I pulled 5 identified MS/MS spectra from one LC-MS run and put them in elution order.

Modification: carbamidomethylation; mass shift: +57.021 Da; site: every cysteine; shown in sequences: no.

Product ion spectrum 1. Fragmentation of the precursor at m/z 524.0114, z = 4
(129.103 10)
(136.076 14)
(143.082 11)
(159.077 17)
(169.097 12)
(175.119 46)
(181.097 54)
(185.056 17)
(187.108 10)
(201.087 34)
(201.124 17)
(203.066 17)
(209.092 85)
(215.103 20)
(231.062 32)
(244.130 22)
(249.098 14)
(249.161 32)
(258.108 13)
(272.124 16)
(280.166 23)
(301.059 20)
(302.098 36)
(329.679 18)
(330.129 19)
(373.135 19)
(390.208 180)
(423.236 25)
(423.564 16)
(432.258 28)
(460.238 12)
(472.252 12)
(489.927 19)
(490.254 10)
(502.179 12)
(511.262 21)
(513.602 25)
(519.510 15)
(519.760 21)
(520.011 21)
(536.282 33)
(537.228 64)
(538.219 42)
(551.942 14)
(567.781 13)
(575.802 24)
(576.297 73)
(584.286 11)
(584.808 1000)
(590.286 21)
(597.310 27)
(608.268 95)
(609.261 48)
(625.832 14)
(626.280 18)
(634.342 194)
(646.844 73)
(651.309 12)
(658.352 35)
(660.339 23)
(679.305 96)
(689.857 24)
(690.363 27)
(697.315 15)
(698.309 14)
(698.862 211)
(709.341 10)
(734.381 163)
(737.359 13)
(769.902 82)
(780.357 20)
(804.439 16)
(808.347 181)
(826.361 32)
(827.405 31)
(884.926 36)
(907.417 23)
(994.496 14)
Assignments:
| m/z | ion |
|---|---|
| 143.082 | int. AA |
| 175.119 | y1 |
| 187.108 | int. VD-CO |
| 201.087 | int. AE |
| 203.066 | int. DD-CO |
| 209.092 | b2-NH3 |
| 215.103 | int. VD |
| 231.062 | int. DD |
| 258.108 | int. DAA |
| 272.124 | int. AAE |
| 302.098 | int. DDA |
| 329.679 | y5(2+) |
| 330.129 | int. VDD |
| 373.135 | int. DDAA |
| 390.208 | y9(3+) |
| 423.236 | y10(3+) |
| 432.258 | y3 |
| 472.252 | y7(2+) |
| 489.927 | y12(3+) |
| 511.262 | int. PQRE |
| 513.602 | y13(3+) |
| 519.510 | parent-H2O(4+) |
| 519.760 | parent-NH3(4+) |
| 520.011 | parent-NH3(4+) iso1 |
| 536.282 | y8(2+) |
| 537.228 | b5-H2O |
| 538.219 | b5-NH3 |
| 551.942 | y14(3+) |
| 575.802 | y9-H2O(2+) |
| 576.297 | y9-NH3(2+) |
| 584.808 | y9(2+) |
| 590.286 | y15(3+) |
| 608.268 | b6-H2O |
| 625.832 | y10-NH3(2+) |
| 626.280 | b6 |
| 634.342 | y10(2+) |
| 658.352 | y5 |
| 679.305 | b7-H2O |
| 689.857 | y11-H2O(2+) |
| 690.363 | y11-H2O(2+) iso1 |
| 697.315 | b7 |
| 698.862 | y11(2+) |
| 709.341 | b13-H2O(2+) |
| 734.381 | y12(2+) |
| 737.359 | int. PQREPE |
| 769.902 | y13(2+) |
| 808.347 | b8-H2O |
| 826.361 | b8 |
| 884.926 | y15(2+) |
| 907.417 | b9-H2O |
Sequence: QPVDDAAEVPQREPEKER
Probability: 99%
Modifications: none; Molecular formula: C87H141N27O33; Backbone bonds with an ion: 12 of 17

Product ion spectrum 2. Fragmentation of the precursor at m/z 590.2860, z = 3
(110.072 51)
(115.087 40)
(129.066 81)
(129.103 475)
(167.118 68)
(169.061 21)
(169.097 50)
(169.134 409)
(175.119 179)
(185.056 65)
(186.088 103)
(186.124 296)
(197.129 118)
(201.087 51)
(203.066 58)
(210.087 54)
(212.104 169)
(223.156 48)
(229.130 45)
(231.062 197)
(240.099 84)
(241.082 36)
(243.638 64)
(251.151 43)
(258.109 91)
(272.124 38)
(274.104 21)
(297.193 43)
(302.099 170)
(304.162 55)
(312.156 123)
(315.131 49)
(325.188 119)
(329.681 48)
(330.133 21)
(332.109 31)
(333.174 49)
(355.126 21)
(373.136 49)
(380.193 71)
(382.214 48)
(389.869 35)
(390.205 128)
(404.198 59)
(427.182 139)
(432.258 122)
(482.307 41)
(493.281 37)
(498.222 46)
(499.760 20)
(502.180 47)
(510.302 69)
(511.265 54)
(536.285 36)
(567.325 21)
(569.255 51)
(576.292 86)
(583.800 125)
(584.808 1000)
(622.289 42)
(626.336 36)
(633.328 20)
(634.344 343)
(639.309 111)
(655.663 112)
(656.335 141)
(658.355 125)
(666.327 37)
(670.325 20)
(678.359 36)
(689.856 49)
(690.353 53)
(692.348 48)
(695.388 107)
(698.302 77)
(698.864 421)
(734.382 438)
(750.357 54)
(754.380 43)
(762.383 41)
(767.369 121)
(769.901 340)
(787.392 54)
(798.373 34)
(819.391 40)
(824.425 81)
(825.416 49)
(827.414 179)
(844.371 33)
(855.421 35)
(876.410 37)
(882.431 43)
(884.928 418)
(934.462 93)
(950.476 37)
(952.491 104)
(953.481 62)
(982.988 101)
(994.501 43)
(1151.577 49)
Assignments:
| m/z | ion |
|---|---|
| 169.134 | int. VP-CO |
| 175.119 | y1 |
| 197.129 | int. VP |
| 201.087 | int. AE |
| 203.066 | a2 |
| 231.062 | b2 |
| 258.109 | int. DAA |
| 272.124 | int. AAE |
| 274.104 | a3 |
| 302.099 | b3 |
| 304.162 | y2 |
| 325.188 | int. VPQ |
| 329.681 | y5(2+) |
| 355.126 | b4-H2O |
| 373.136 | b4 |
| 432.258 | y3 |
| 502.180 | b5 |
| 511.265 | int. PQRE |
| 536.285 | y8(2+) |
| 576.292 | y9-NH3(2+) |
| 584.808 | y9(2+) |
| 634.344 | y10(2+) |
| 658.355 | y5 |
| 689.856 | y11-H2O(2+) |
| 690.353 | y11-NH3(2+) |
| 698.302 | b7 |
| 698.864 | y11(2+) |
| 734.382 | y12(2+) |
| 769.901 | y13(2+) |
| 787.392 | y6 |
| 827.414 | y14(2+) |
| 884.928 | parent(2+) |
| 1151.577 | y9-NH3 |
Sequence: DDAAEVPQREPEKER
Probability: 99%
Modifications: none; Molecular formula: C72H117N23O29; Backbone bonds with an ion: 12 of 14

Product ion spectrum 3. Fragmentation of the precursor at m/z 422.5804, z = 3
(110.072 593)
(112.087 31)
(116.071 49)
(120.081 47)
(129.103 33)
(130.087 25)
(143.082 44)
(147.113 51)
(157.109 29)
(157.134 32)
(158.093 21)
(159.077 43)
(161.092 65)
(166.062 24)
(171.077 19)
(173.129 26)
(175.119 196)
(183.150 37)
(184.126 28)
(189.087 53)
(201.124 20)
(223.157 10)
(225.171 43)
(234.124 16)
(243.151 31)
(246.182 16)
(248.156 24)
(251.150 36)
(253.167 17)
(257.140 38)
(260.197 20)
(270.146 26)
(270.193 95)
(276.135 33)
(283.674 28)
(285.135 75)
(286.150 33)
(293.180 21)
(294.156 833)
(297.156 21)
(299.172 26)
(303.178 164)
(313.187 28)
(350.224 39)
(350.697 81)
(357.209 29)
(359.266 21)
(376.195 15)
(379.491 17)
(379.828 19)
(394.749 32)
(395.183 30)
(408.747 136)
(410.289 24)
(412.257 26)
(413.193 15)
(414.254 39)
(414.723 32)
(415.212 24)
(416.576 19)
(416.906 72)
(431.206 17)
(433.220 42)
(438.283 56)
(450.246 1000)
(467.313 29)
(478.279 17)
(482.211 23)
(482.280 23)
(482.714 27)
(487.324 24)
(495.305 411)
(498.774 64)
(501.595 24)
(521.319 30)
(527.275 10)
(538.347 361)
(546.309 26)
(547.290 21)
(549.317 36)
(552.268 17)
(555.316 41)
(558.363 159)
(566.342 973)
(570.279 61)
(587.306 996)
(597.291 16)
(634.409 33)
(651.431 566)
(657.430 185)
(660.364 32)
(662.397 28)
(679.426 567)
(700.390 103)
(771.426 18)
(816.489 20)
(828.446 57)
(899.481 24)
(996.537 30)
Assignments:
| m/z | ion |
|---|---|
| 110.072 | immonium H |
| 112.087 | immonium R-NH3 |
| 120.081 | immonium F |
| 157.109 | y1-H2O |
| 158.093 | y1-NH3 |
| 175.119 | y1 |
| 184.126 | b3(2+) |
| 223.157 | int. IH-CO |
| 248.156 | b5(2+) |
| 251.150 | int. IH |
| 253.167 | b2-NH3 |
| 257.140 | int. HF-CO |
| 270.193 | b2 |
| 276.135 | int. FQ |
| 283.674 | b6(2+) |
| 285.135 | int. HF |
| 286.150 | y2-NH3 |
| 294.156 | y4(2+) |
| 297.156 | int. PAGA |
| 303.178 | y2 |
| 313.187 | int. AGAI |
| 350.697 | y5(2+) |
| 408.747 | b8(2+) |
| 410.289 | a4 |
| 413.193 | int. HFQ |
| 414.723 | y7(2+) |
| 416.576 | parent-H2O(3+) |
| 416.906 | parent-NH3(3+) |
| 433.220 | y3-NH3 |
| 438.283 | b4 |
| 450.246 | y3 |
| 467.313 | a5 |
| 478.279 | b5-NH3 |
| 482.280 | b9(2+) |
| 495.305 | b5 |
| 498.774 | y9(2+) |
| 538.347 | a6 |
| 546.309 | b10(2+) |
| 549.317 | b6-NH3 |
| 555.316 | y10(2+) |
| 566.342 | b6 |
| 570.279 | y4-NH3 |
| 587.306 | y4 |
| 651.431 | a7 |
| 662.397 | b7-NH3 |
| 679.426 | b7 |
| 700.390 | y5 |
| 771.426 | y6 |
| 816.489 | b8 |
| 828.446 | y7 |
| 899.481 | y8 |
| 996.537 | y9 |
Sequence: RLPAGAIHFQR
Probability: 99%
Modifications: none; Molecular formula: C57H92N20O13; Backbone bonds with an ion: 10 of 10

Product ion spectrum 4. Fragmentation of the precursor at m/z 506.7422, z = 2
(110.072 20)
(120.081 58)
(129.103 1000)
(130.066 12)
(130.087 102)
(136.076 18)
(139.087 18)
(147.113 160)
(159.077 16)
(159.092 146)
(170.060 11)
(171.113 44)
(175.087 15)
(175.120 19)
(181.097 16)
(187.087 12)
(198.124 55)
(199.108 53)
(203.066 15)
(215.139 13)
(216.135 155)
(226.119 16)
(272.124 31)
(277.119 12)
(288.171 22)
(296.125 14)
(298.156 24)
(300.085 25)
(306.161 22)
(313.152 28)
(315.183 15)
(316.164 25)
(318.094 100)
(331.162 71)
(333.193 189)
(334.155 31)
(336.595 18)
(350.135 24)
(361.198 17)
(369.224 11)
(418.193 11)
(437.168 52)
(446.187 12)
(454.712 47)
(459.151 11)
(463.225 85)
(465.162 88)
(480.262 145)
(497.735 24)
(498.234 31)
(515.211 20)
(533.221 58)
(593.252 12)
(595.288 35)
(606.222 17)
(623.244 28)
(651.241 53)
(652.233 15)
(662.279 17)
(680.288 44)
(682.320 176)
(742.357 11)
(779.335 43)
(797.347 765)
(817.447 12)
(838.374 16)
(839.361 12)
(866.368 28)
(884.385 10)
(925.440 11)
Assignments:
| m/z | ion |
|---|---|
| 120.081 | immonium F |
| 129.103 | y1-H2O |
| 130.087 | y1-NH3 |
| 147.113 | y1 |
| 159.092 | immonium W |
| 198.124 | b2-H2O |
| 199.108 | b2-NH3 |
| 203.066 | int. DS |
| 216.135 | b2 |
| 300.085 | int. DSD-H2O |
| 306.161 | int. FW-CO |
| 313.152 | b3-H2O |
| 315.183 | y2-H2O |
| 316.164 | y2-NH3 |
| 318.094 | int. DSD |
| 331.162 | b3 |
| 333.193 | y2 |
| 334.155 | int. FW |
| 350.135 | int. SDF |
| 418.193 | b4 |
| 446.187 | int. KDSD |
| 454.712 | y7-NH3(2+) |
| 463.225 | y7(2+) |
| 465.162 | int. DSDF |
| 480.262 | y3 |
| 497.735 | parent-H2O(2+) |
| 515.211 | b5-H2O |
| 533.221 | b5 |
| 595.288 | y4 |
| 662.279 | b6-H2O |
| 680.288 | b6 |
| 682.320 | y5 |
| 779.335 | y6-H2O |
| 797.347 | y6 |
| 838.374 | a7 |
| 866.368 | b7 |
| 925.440 | y7 |
Sequence: SKDSDFWK
Probability: 99%
Modifications: none; Molecular formula: C46H65N11O15; Backbone bonds with an ion: 7 of 7

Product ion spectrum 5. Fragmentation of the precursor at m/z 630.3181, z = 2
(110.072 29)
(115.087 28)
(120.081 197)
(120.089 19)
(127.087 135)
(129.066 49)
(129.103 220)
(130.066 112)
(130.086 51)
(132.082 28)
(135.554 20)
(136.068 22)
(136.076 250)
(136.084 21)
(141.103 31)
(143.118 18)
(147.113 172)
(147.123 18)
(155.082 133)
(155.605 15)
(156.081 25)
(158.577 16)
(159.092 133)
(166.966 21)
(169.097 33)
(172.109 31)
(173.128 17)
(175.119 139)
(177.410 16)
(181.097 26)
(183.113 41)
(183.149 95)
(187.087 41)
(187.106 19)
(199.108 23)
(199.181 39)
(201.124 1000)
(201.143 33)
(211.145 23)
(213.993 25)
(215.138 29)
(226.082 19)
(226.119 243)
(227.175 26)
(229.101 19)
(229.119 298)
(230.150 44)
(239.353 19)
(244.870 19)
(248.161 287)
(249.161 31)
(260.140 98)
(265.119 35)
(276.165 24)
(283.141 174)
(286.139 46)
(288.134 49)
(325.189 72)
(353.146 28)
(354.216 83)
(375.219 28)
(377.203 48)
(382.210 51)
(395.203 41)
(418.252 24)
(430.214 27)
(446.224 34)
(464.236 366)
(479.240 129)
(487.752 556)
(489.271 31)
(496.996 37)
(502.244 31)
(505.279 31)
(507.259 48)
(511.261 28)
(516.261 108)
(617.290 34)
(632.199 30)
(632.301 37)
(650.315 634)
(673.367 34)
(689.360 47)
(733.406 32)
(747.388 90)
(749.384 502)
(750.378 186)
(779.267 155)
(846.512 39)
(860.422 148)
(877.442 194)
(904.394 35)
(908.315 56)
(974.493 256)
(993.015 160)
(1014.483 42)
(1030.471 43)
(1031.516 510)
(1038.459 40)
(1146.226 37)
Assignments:
| m/z | ion |
|---|---|
| 127.087 | int. GP-CO |
| 129.103 | y1-H2O |
| 130.086 | y1-NH3 |
| 147.113 | y1 |
| 155.082 | int. GP |
| 159.092 | immonium W |
| 201.124 | a2 |
| 226.119 | int. PQ |
| 229.119 | b2 |
| 230.150 | y2-H2O |
| 248.161 | y2 |
| 283.141 | int. GPQ |
| 286.139 | b3 |
| 325.189 | int. PQV |
| 377.203 | y3 |
| 382.210 | int. GPQV |
| 446.224 | y4-H2O |
| 464.236 | y4 |
| 479.240 | y8-NH3(2+) |
| 487.752 | y8(2+) |
| 507.259 | y9-H2O(2+) |
| 516.261 | y9(2+) |
| 632.301 | y5-H2O |
| 650.315 | y5 |
| 749.384 | y6 |
| 860.422 | y7-NH3 |
| 877.442 | y7 |
| 974.493 | y8 |
| 1014.483 | y9-NH3 |
| 1031.516 | y9 |
Sequence: DLGPQVWSETK
Probability: 99%
Modifications: none; Molecular formula: C56H86N14O19; Backbone bonds with an ion: 9 of 10

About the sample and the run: The sample was sourced from Homo sapiens. Fragmentation used: HCD.